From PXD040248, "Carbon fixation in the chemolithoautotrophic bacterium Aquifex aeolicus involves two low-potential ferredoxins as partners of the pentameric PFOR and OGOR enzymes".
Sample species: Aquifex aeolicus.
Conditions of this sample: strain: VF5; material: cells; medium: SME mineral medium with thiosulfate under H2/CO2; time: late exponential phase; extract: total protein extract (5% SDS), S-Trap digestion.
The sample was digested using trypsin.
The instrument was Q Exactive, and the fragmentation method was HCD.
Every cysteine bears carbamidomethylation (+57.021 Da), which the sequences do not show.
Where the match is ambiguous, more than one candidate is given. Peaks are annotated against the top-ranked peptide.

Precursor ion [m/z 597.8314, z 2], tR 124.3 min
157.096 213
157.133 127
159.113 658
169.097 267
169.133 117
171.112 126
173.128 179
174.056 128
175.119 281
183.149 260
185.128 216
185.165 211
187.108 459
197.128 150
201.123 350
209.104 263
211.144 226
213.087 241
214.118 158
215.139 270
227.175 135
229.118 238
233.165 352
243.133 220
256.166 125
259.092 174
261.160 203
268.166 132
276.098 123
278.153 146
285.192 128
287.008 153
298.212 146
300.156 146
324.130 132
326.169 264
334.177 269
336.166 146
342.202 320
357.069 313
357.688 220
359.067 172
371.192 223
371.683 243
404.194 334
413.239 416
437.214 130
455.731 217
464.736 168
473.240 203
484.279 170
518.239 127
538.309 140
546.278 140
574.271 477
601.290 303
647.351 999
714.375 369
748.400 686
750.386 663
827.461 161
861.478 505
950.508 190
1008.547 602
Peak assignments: 175.119 [y1 +R], 647.351 [y5], 748.400 [y6 +T], 861.478 [y7 +L], 1008.547 [y8 +F], 187.108 [b2 +SV], 334.177 [b3 +F], 169.097 [b2-H2O], 159.113 [a2], 473.240 [int(PEFV)]
ID: SVFLTPEFVR 0.99
Modifications: none
Formula: C57H87N13O15
Monoisotopic mass: 1193.6445 Da
Mass error: +3.2 ppm
Bond coverage: 5 of 9
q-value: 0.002
Protein's organism: Aquifex aeolicus
Neutral mass: 1193.648 Da
Specificity: one end was not made by the enzyme
Residues the ladder does not order: S1-V2, P6-V9